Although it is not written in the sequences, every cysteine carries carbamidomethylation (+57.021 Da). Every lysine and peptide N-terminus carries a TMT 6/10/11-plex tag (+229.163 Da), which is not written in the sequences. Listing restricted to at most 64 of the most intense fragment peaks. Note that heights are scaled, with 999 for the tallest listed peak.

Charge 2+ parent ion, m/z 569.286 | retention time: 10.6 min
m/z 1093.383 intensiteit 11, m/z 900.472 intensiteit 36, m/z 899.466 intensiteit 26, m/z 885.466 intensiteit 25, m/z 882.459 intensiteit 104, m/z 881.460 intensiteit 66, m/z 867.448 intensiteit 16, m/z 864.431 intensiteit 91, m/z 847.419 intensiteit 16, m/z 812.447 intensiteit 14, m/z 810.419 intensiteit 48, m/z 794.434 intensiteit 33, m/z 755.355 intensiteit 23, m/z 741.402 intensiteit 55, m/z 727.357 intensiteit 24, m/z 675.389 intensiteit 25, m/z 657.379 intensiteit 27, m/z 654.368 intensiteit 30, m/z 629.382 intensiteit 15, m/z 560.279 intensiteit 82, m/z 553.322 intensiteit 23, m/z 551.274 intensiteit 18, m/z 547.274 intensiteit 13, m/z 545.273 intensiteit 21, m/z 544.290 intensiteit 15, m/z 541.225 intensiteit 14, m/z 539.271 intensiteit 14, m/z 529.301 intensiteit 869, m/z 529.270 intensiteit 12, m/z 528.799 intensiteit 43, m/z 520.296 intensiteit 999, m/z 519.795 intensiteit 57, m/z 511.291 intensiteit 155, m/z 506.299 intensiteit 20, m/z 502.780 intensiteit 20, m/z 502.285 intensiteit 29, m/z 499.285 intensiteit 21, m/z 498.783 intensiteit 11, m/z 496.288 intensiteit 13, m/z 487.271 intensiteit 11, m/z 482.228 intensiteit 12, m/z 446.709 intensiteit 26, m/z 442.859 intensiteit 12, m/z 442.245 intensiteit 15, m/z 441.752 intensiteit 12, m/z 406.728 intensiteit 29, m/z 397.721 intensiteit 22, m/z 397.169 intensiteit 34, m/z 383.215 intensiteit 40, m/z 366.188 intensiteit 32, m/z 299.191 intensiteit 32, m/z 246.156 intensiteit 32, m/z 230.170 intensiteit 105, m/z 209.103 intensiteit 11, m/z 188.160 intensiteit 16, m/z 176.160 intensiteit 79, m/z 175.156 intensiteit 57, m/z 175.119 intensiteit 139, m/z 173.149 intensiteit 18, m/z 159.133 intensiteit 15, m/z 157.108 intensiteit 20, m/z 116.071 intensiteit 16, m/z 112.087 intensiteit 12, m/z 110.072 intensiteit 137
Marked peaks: y1 175.119, y2 246.156, y3 383.215, y5 553.322, y6 654.368, y7 741.402, b1 397.169, b5 755.355, b6++ 446.709, b7++ 482.228, y1-H2O 157.108, y3-NH3 366.188, b3-H3PO4 487.271, b4-H3PO4 544.290, b5-H3PO4 657.379, b6-H3PO4 794.434, b6-H3PO4++ 397.721, a5 727.357, p-H3PO4++ 520.296, p-H2O++ 560.279, int(HA) 209.103, immonium H 110.072, immonium R-NH3 112.087, intact tag 230.170
Leading candidate: S[Phospho]STGLHAR
Confidence: 99%
Elemental formula: C41[13C]4H78N14[15N]O17P | Matched intensity: 48% | Bond coverage: 6 of 7 | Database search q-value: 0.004 | Organism: Clostridium acetobutylicum | Observed mass: 1136.557 Da | Order not shown by the fragments: G4-L5

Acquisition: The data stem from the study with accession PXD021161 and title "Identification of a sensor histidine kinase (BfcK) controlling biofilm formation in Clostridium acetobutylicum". The material is from Clostridium acetobutylicum. Sample details: medium: P2 fermentation medium. The digesting enzyme was trypsin. Acquisition details: instrument Q Exactive, fragmentation HCD.